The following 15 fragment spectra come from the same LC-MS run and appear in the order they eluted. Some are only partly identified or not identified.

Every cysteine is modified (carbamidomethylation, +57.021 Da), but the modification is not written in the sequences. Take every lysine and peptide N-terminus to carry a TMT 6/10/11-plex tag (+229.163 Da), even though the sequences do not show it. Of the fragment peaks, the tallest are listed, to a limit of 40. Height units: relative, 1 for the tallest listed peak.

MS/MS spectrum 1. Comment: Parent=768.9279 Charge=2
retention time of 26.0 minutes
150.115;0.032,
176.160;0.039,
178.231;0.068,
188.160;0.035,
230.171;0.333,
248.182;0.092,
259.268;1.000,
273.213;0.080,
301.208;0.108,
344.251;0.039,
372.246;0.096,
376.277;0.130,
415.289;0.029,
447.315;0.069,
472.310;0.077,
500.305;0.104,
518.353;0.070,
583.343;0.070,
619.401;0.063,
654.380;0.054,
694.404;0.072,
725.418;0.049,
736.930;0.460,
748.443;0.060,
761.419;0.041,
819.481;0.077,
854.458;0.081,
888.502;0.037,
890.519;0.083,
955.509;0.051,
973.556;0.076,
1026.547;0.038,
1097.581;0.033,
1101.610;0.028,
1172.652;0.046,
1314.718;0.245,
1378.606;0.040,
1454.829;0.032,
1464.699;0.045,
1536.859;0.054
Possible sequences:
* AAQM[Oxidation]AAETAAK | high, 99%
Theoretical neutral mass: 1535.8383 Da
Intensity explained: 57%
Source protein: Small ribosomal subunit protein uS11 (rpsK, P04969)
Residues: 64-74
Neutral mass: 1535.841 Da
Peptide ends: one end was not made by the enzyme
Stretches of unproven order: none
Annotation:
  376.28 y1
  447.32 y2
  518.35 y3
  619.40 y4
  748.44 y5
  819.48 y6
  890.52 y7
  301.21 b1
  372.25 b2
  500.31 b3
  973.56 y8-CH4SO
  1101.61 y9-CH4SO
  1172.65 y10-CH4SO
  583.34 b4-CH4SO
  654.38 b5-CH4SO
  725.42 b6-CH4SO
  854.46 b7-CH4SO
  955.51 b8-CH4SO
  1026.55 b9-CH4SO
  1097.58 b10-CH4SO
  273.21 a1
  344.25 a2
  472.31 a3
  736.93 precursor-CH4SO 2+
  1536.86 precursor
  230.17 tag ion

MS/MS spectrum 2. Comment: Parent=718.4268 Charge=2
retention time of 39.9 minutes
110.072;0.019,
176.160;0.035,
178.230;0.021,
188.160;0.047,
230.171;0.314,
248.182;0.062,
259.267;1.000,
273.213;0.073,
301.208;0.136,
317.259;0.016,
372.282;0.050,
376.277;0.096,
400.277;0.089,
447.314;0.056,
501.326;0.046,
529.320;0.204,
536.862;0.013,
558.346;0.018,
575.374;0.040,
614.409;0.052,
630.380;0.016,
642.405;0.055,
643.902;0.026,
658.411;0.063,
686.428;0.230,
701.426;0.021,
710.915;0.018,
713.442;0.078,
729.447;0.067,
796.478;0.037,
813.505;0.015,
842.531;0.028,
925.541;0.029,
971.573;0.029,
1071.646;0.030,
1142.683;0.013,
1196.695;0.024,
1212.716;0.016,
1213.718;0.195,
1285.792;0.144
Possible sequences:
* AVEIAM[Oxidation]QAK picked at isotope +1 | high, 99%
Theoretical neutral mass: 1433.8318 Da
Intensity explained: 43%
Source protein: Aspartokinase 1 (dapG, Q04795)
Residues: 220-228
Neutral mass: 1434.839 Da (M+1 peak)
Stretches of unproven order: none
Annotation:
  376.28 y1
  447.31 y2
  575.37 y3
  301.21 b1
  400.28 b2
  529.32 b3
  642.41 b4
  713.44 b5
  558.35 y3-NH3
  658.41 y4-CH4SO
  729.45 y5-CH4SO
  842.53 y6-CH4SO
  971.57 y7-CH4SO
  796.48 b6-CH4SO
  273.21 a1
  372.28 a2
  501.33 a3
  614.41 a4
  230.17 tag ion

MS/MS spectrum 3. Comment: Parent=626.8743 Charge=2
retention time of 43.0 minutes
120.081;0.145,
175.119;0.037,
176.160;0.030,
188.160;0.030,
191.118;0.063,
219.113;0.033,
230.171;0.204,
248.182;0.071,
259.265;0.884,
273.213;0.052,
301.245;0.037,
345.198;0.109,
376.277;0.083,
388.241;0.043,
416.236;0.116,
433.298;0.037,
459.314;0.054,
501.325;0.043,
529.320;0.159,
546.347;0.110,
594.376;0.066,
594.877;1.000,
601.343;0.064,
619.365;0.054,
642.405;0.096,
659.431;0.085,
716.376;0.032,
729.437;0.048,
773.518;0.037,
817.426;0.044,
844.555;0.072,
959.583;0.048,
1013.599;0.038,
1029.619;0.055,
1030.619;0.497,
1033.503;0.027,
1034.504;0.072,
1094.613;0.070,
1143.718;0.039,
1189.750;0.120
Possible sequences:
* DALLSM[Oxidation]K picked at isotope +1 | fairly high, 85%
Theoretical neutral mass: 1250.7310 Da
Intensity explained: 45%
Source protein: Uncharacterized protein YhcC (yhcC, P54587)
Residues: 114-120
Neutral mass: 1251.734 Da (M+1 peak)
Stretches of unproven order: none
Annotation:
  376.28 y1
  345.20 b1
  416.24 b2
  529.32 b3
  642.41 b4
  729.44 b5
  459.31 y2-CH4SO
  546.35 y3-CH4SO
  659.43 y4-CH4SO
  388.24 a2
  501.33 a3
  594.38 precursor-CH4SO 2+
  230.17 tag ion
  594.88 precursor-CH4SO 2+ isotope

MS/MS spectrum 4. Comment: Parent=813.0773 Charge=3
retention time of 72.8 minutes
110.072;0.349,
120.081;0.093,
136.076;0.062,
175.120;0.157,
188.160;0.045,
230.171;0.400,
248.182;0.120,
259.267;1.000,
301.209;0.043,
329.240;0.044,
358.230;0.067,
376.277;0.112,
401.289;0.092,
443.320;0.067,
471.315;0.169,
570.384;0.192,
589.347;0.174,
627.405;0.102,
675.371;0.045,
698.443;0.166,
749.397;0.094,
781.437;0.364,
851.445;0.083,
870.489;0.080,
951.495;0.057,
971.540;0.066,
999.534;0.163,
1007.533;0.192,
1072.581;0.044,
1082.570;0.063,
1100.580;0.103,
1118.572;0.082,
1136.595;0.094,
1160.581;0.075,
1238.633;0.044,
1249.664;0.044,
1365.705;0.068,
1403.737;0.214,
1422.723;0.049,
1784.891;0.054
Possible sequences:
* AGLVGADGETHQGVFDIAFM[Oxidation]R picked at isotope +1 | high, 99%
Theoretical neutral mass: 2435.2106 Da
Intensity explained: 52%
Source protein: 1-deoxy-D-xylulose-5-phosphate synthase (dxs, P54523)
Residues: 418-438
Neutral mass: 2436.210 Da (M+1 peak)
Stretches of unproven order: D7-G8, H11-Q12, V14-M20
Annotation:
  175.12 y1
  301.21 b1
  358.23 b2
  471.32 b3
  570.38 b4
  627.41 b5
  698.44 b6
  870.49 b8
  999.53 b9
  1100.58 b10
  1365.71 b12
  1422.72 b13
  589.35 y5-CH4SO
  851.45 y7-CH4SO
  1007.53 y9-CH4SO
  1082.57 b10-H2O
  443.32 a3
  971.54 a9
  1072.58 a10
  110.07 H immonium
  120.08 F immonium
  230.17 tag ion

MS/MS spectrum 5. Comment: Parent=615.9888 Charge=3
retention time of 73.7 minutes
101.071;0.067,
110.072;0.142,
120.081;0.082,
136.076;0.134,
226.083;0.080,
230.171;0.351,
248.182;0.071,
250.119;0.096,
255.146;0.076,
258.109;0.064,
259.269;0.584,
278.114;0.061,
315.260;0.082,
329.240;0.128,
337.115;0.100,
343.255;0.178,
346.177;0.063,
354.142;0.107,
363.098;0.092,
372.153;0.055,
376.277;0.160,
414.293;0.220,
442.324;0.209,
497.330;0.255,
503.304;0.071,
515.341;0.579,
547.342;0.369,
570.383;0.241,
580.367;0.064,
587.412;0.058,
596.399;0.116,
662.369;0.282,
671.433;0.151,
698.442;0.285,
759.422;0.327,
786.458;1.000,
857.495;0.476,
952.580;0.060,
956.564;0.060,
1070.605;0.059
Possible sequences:
* IATVGDAVNYIQN[Ammonia-loss]QQ | very low, 35%
* IATVGDAVNYIQNQQ[Ammonia-loss] | very low, 15%
* IATVGDAVNYIQNQ[Ammonia-loss]Q | very low, 15%
* IATVGDAVNYIQ[Ammonia-loss]NQQ | very low, 10%
Neutral mass: 1844.945 Da
Annotation (best match):
  372.15 y3
  343.26 b1
  414.29 b2
  515.34 b3
  671.43 b5
  786.46 b6
  857.50 b7
  956.56 b8
  1070.61 b9
  258.11 y2-NH3
  354.14 y3-H2O
  497.33 b3-H2O
  596.40 b4-H2O
  315.26 a1
  226.08 internal-QN[Ammonia-loss]
  250.12 internal-NY-CO
  278.11 internal-NY
  101.07 Q immonium
  136.08 Y immonium
  230.17 tag ion

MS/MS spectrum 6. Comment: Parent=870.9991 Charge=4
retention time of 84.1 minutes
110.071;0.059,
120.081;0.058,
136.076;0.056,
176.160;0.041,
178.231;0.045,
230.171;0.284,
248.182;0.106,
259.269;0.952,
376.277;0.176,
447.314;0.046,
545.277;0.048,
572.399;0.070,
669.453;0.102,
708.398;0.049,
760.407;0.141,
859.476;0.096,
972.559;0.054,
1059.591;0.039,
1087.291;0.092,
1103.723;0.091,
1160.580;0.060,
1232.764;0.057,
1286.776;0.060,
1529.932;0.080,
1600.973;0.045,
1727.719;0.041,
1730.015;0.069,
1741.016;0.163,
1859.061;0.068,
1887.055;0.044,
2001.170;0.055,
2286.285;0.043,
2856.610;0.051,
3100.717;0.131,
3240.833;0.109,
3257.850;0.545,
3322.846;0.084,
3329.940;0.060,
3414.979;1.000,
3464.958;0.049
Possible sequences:
* GSVSAEVISLKAEEM[Oxidation]IEEGKELAK picked at isotope +1 | high, 99%
Theoretical neutral mass: 3478.9616 Da
Intensity explained: 24%
Source protein: Transaldolase (tal, P19669)
Residues: 53-76
Neutral mass: 3479.967 Da (M+1 peak)
Stretches of unproven order: G1-E6, L10-K11, M15-E17, G19-L22
Annotation:
  376.28 y1
  447.31 y2
  1103.72 y6
  1232.76 y7
  760.41 b6
  859.48 b7
  972.56 b8
  1059.59 b9
  1529.93 b11
  1600.97 b12
  1730.02 b13
  1859.06 b14
  1887.06 y13-CH4SO
  230.17 tag ion

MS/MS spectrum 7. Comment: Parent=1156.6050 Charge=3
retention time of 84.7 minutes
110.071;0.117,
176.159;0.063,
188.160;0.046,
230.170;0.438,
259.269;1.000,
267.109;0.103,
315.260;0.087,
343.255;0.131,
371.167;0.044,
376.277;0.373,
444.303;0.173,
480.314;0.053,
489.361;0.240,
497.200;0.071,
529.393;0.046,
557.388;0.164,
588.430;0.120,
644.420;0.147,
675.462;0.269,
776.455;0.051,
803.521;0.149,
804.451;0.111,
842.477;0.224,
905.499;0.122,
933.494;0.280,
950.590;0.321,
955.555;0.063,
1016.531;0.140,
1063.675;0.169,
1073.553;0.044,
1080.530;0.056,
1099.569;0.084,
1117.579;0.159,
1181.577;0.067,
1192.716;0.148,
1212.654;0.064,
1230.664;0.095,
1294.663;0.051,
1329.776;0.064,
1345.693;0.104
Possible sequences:
* LTLSCEM[Oxidation]TINSQGQVTEHEIFQSVIK picked at isotope +1 | fairly high, 95%
Theoretical neutral mass: 3465.7889 Da
Intensity explained: 71%
Source protein: Ribonuclease R (rnr, O32231)
Residues: 339-364
Neutral mass: 3466.793 Da (M+1 peak)
Stretches of unproven order: N10-E17
Annotation:
  376.28 y1
  489.36 y2
  588.43 y3
  675.46 y4
  803.52 y5
  950.59 y6
  1063.68 y7
  1192.72 y8
  1329.78 y9
  343.26 b1
  444.30 b2
  557.39 b3
  644.42 b4
  804.45 b5
  933.49 b6
  1080.53 b7
  1181.58 b8
  1294.66 b9
  1016.53 b7-CH4SO
  1117.58 b8-CH4SO
  1230.66 b9-CH4SO
  315.26 a1
  529.39 a3
  776.46 a5
  905.50 a6
  267.11 internal-EH
  497.20 internal-TEHE
  110.07 H immonium
  230.17 tag ion

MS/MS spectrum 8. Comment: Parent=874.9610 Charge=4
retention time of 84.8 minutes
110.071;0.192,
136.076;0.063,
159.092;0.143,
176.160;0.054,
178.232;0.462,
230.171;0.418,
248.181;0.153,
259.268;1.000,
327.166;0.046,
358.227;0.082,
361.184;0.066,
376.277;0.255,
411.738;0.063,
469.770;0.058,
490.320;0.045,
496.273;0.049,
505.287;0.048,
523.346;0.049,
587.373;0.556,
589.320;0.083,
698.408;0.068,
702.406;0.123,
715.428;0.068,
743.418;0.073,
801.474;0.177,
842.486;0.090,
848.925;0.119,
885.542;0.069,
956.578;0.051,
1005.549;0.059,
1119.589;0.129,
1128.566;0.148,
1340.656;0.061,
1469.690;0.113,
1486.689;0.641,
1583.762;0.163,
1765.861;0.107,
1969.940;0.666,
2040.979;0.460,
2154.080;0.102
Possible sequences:
* VEEGVVYNHDDPISADAIVWTAGIQPNK picked at isotope +1 | high, 99%
Theoretical neutral mass: 3494.8087 Da
Intensity explained: 54%
Source protein: NADH dehydrogenase-like protein YutJ (yutJ, O32117)
Residues: 210-237
Neutral mass: 3495.815 Da (M+1 peak)
Stretches of unproven order: V1-V5, H9-P12, S14-D16, V19-T21, G23-I24
Annotation:
  376.28 y1
  490.32 y2
  587.37 y3
  715.43 y4
  885.54 y6
  956.58 y7
  743.42 b5
  842.49 b6
  1005.55 b7
  1119.59 b8
  1583.76 b12
  848.93 b13 2+
  1969.94 b16
  2040.98 b17
  2154.08 b18
  698.41 y4-NH3
  1469.69 b11-NH3
  1765.86 b14-H2O
  110.07 H immonium
  136.08 Y immonium
  159.09 W immonium
  230.17 tag ion

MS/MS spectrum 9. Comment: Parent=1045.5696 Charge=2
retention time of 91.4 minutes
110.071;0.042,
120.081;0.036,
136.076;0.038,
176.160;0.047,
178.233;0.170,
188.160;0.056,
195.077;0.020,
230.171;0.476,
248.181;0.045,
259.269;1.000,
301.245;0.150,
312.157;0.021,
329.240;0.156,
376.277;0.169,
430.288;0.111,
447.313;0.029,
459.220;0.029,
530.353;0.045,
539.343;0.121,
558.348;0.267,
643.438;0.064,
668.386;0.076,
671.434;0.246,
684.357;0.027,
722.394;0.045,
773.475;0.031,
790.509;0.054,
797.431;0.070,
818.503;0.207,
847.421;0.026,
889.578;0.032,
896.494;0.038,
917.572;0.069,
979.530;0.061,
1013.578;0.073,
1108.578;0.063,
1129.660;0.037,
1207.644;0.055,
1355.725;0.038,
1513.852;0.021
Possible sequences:
* VTQLFVEM[Oxidation]VEEYK picked at isotope +1 | high, 99%
Theoretical neutral mass: 2088.1219 Da
Intensity explained: 61%
Source protein: Pyridoxal 5'-phosphate synthase subunit PdxT (pdxT, P37528)
Residues: 179-191
Neutral mass: 2089.125 Da (M+1 peak)
Stretches of unproven order: E7-M8
Annotation:
  376.28 y1
  539.34 y2
  668.39 y3
  797.43 y4
  896.49 y5
  329.24 b1
  430.29 b2
  558.35 b3
  671.43 b4
  818.50 b5
  917.57 b6
  979.53 y6-CH4SO
  1108.58 y7-CH4SO
  1207.64 y8-CH4SO
  1129.66 b8-CH4SO
  301.25 a1
  530.35 a3
  643.44 a4
  790.51 a5
  889.58 a6
  120.08 F immonium
  136.08 Y immonium
  230.17 tag ion

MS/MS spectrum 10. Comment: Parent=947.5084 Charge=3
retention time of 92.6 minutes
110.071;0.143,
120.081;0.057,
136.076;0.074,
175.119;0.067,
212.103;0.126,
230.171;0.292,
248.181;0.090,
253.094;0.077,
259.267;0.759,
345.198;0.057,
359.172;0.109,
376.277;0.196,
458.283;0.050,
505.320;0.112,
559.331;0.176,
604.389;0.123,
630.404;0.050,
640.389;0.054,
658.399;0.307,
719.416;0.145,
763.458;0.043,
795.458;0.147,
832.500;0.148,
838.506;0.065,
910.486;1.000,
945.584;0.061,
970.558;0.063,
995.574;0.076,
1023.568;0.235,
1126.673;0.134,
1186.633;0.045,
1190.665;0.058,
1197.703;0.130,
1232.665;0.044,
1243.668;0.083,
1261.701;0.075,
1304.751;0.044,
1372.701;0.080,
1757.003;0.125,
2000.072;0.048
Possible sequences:
* DITVHDLYGEYPNFIIDVEK picked at isotope +2 | fairly high, 90%
* DITVHDLYGEYPN[Deamidated]FIIDVEK picked at isotope +1 | very low, 10%
Theoretical neutral mass: 2837.4893 Da
Intensity explained: 68%
Source protein: Uncharacterized NAD(P)H oxidoreductase YrkL (yrkL, P54439)
Residues: 30-49
Neutral mass: 2839.503 Da (M+2 peak)
Stretches of unproven order: G9-E10, Y11-F14
Annotation (best match):
  376.28 y1
  505.32 y2
  604.39 y3
  719.42 y4
  832.50 y5
  945.58 y6
  345.20 b1
  458.28 b2
  559.33 b3
  658.40 b4
  795.46 b5
  910.49 b6
  1023.57 b7
  1186.63 b8
  1372.70 b10
  640.39 b4-H2O
  630.40 a4
  995.57 a7
  212.10 internal-PN
  253.09 internal-HD
  359.17 internal-PNF
  110.07 H immonium
  120.08 F immonium
  136.08 Y immonium
  230.17 tag ion

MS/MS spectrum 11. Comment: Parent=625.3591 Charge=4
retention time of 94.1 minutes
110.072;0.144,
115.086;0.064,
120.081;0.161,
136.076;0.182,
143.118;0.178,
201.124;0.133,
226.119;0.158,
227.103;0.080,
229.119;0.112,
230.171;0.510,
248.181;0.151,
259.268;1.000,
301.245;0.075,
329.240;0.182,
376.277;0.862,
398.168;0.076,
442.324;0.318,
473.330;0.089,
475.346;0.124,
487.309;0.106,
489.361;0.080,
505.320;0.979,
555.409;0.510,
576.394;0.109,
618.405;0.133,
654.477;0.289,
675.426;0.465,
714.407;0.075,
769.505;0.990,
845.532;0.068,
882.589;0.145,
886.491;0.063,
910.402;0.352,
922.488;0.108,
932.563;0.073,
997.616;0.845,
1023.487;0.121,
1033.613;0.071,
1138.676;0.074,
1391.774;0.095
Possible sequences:
* VLLVDIDPQGN[Deamidated]ATSGLGIEK | low, 55%
* VLLVDIDPQGNATSGLGIEK picked at isotope +1 | very low, 15%
* VLLVDIDPQ[Deamidated]GNATSGLGIEK | very low, 15%
Source protein: Sporulation initiation inhibitor protein Soj (soj, P37522)
Residues: 34-53
Neutral mass: 2497.407 Da
Annotation (best match):
  376.28 y1
  505.32 y2
  618.41 y3
  675.43 y4
  845.53 y6
  932.56 y7
  1033.61 y8
  329.24 b1
  442.32 b2
  555.41 b3
  654.48 b4
  769.51 b5
  882.59 b6
  997.62 b7
  487.31 y2-H2O
  301.25 a1
  201.12 internal-DI-CO
  226.12 internal-PQ
  229.12 internal-DI
  398.17 internal-DPQG
  230.17 tag ion

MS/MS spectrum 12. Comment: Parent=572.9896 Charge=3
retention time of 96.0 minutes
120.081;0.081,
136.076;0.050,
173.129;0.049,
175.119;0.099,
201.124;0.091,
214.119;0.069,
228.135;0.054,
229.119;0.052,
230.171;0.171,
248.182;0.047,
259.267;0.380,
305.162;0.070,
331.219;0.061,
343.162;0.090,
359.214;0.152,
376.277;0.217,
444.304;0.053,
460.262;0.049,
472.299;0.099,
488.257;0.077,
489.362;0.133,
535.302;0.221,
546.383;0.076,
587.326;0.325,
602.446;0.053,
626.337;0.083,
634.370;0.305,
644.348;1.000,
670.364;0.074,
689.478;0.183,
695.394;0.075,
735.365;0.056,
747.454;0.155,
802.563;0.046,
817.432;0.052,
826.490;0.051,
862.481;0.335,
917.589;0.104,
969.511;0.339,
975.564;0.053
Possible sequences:
* EIDGPIDIVNVFR picked at isotope +1 | high, 99%
Theoretical neutral mass: 1714.9457 Da
Intensity explained: 67%
Source protein: Uncharacterized protein YneT (yneT, Q45065)
Residues: 67-79
Neutral mass: 1715.947 Da (M+1 peak)
Stretches of unproven order: N10-F12
Annotation:
  175.12 y1
  535.30 y4
  634.37 y5
  747.45 y6
  862.48 y7
  975.56 y8
  359.21 b1
  472.30 b2
  587.33 b3
  644.35 b4
  969.51 b7
  305.16 y2-NH3
  626.34 b4-H2O
  331.22 a1
  444.30 a2
  201.12 internal-ID-CO
  214.12 internal-VN
  229.12 internal-ID
  120.08 F immonium
  230.17 tag ion

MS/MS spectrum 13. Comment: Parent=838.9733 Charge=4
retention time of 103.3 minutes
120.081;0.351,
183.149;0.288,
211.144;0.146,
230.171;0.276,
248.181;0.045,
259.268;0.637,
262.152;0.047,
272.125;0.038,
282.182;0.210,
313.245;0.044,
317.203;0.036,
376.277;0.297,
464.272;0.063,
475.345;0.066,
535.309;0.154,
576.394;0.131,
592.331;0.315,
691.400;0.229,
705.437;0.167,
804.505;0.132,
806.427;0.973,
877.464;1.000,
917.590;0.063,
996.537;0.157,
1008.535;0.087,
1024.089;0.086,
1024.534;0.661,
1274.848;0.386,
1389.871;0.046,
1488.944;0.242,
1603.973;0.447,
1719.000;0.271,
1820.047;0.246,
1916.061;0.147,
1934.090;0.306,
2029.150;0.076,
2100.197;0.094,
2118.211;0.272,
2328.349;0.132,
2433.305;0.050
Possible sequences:
* SFAGVDAFPIALNTN[Deamidated]DVDKIVETVK picked at isotope +1 | medium, 65%
* SFAGVDAFPIALN[Deamidated]TNDVDKIVETVK picked at isotope +1 | very low, 25%
Source protein: Bifunctional malic/malolactic enzyme (ytsJ, O34962)
Residues: 97-121
Neutral mass: 3351.864 Da (M+1 peak)
Annotation (best match):
  376.28 y1
  475.35 y2
  576.39 y3
  705.44 y4
  804.51 y5
  917.59 y6
  1274.85 y7
  1389.87 y8
  1488.94 y9
  1603.97 y10
  1719.00 y11
  1820.05 y12
  1934.09 y13
  1024.09 y14 2+
  2118.21 y15
  2328.35 y17
  317.20 b1
  464.27 b2
  535.31 b3
  592.33 b4
  691.40 b5
  806.43 b6
  877.46 b7
  1024.53 b8
  2029.15 y14-H2O
  2100.20 y15-H2O
  996.54 a8
  183.15 internal-PI-CO
  211.14 internal-PI
  272.13 internal-GVD
  282.18 internal-PIA
  120.08 F immonium
  230.17 tag ion

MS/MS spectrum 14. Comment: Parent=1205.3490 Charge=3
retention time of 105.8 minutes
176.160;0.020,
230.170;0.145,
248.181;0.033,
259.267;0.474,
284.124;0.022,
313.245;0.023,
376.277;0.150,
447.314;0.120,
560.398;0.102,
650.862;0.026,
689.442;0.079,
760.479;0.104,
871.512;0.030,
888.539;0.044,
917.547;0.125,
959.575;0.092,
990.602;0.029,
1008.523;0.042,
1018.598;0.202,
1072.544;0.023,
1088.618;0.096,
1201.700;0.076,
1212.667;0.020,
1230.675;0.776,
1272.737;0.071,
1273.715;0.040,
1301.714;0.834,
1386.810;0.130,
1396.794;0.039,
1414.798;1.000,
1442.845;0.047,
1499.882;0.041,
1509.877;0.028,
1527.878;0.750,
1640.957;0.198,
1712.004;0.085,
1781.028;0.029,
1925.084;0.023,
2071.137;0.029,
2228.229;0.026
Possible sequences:
* SKNETPDALLIASGSEVGLAIEAQAELAK picked at isotope +1 | high, 99%
Theoretical neutral mass: 3612.0230 Da
Intensity explained: 89%
Source protein: Transketolase (tkt, P45694)
Residues: 547-575
Neutral mass: 3613.025 Da (M+1 peak)
Stretches of unproven order: S1-E4, P6-D7, S13-V17
Annotation:
  376.28 y1
  447.31 y2
  560.40 y3
  689.44 y4
  760.48 y5
  888.54 y6
  959.58 y7
  1088.62 y8
  1201.70 y9
  1272.74 y10
  1442.85 y12
  917.55 b4
  1018.60 b5
  1230.68 b7
  1301.71 b8
  1414.80 b9
  1527.88 b10
  1640.96 b11
  1712.00 b12
  2228.23 b18
  871.51 y6-NH3
  1212.67 b7-H2O
  1396.79 b9-H2O
  1509.88 b10-H2O
  1781.03 b13-H2O
  1925.08 b15-H2O
  990.60 a5
  1273.72 a8
  1386.81 a9
  1499.88 a10
  284.12 internal-PDA
  230.17 tag ion

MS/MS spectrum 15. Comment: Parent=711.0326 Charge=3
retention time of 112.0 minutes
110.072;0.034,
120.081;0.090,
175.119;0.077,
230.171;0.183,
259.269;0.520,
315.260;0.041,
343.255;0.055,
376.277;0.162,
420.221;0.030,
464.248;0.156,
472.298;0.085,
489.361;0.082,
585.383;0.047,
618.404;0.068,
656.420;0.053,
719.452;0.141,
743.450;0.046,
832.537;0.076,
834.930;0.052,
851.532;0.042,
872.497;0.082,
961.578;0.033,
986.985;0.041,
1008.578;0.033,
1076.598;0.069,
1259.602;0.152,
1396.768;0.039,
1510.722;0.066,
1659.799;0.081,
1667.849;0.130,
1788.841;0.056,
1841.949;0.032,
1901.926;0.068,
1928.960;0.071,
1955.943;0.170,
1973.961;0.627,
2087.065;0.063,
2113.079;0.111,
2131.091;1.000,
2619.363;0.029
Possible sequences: no confident match
Neutral mass: 2130.076 Da

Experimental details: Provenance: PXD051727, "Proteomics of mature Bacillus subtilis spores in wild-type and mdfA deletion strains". The sample originates from Bacillus subtilis PY79. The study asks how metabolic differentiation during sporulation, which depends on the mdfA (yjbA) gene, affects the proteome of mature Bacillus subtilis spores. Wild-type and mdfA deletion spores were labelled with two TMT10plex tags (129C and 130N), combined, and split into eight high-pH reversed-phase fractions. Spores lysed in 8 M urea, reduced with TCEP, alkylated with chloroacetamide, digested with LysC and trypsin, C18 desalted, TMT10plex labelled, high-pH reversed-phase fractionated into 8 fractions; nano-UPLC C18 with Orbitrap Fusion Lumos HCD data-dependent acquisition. Conditions of this sample: strain: PY79; material: mature spores; extract: high pH reversed-phase peptide fraction; fraction: 4. The enzyme used for digestion was trypsin.